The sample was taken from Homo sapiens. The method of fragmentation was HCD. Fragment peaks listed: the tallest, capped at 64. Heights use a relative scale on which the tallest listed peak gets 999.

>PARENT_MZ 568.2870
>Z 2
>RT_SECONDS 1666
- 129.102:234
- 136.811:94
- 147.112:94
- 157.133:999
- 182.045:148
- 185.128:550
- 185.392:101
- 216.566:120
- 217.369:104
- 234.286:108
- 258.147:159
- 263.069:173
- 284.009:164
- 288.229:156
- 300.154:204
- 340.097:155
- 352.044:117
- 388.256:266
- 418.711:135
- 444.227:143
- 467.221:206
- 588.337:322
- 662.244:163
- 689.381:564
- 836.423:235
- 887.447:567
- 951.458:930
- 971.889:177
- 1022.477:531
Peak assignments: [(147.11, "y1 +K"), (388.26, "y3 +LQ"), (588.34, "y5 +AE"), (689.38, "y6 +T"), (836.42, "y7 +M[Oxidation]"), (418.71, "y7++"), (951.46, "y8 +D"), (1022.48, "y9 +A"), (185.13, "b2 +LA"), (300.15, "b3 +D"), (129.10, "y1-H2O"), (258.15, "y2-NH3"), (887.45, "y8-CH4SO"), (467.22, "y8-H2O++"), (157.13, "a2"), (263.07, "int. DM[Oxidation]")]
Rank 1: LADM[Oxidation]TAELQK, near certain
Elemental formula: C47H82N12O18S
Theoretical neutral mass: 1134.5591 Da
Mass error: +0.3 ppm
Share of listed intensity explained: 78%
Backbone bonds with an ion: 7 of 9
Species: Homo sapiens